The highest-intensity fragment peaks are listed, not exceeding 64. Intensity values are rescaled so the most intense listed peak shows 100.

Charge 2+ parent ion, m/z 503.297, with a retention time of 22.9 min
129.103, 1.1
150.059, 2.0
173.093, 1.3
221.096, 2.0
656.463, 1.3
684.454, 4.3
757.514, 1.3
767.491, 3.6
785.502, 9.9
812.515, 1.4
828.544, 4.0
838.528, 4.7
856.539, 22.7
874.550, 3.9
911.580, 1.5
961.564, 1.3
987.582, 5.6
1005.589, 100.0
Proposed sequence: AKRKTVTAM
Match confidence: very likely, 90%
PTMs: none
Formula: C42H80N14O12S
Intensity explained: 90%
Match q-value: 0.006
Measured neutral mass: 1004.579 Da
Residues whose order the peaks leave open: A1-V6
Assignments:
129.103, 1.1 = ?
150.059, 2.0 = y1
173.093, 1.3 = ?
221.096, 2.0 = y2
656.463, 1.3 = a6
684.454, 4.3 = b6
757.514, 1.3 = ?
767.491, 3.6 = b7-H2O
785.502, 9.9 = b7
812.515, 1.4 = ?
828.544, 4.0 = a8
838.528, 4.7 = b8-H2O
856.539, 22.7 = b8
874.550, 3.9 = ?
911.580, 1.5 = ?
961.564, 1.3 = ?
987.582, 5.6 = ?
1005.589, 100.0 = precursor

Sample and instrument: The sample was prepared from Bos taurus. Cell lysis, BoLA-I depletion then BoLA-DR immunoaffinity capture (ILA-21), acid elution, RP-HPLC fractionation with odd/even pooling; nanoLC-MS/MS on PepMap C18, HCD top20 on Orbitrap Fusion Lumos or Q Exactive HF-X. Prep note: protease digestion skipped.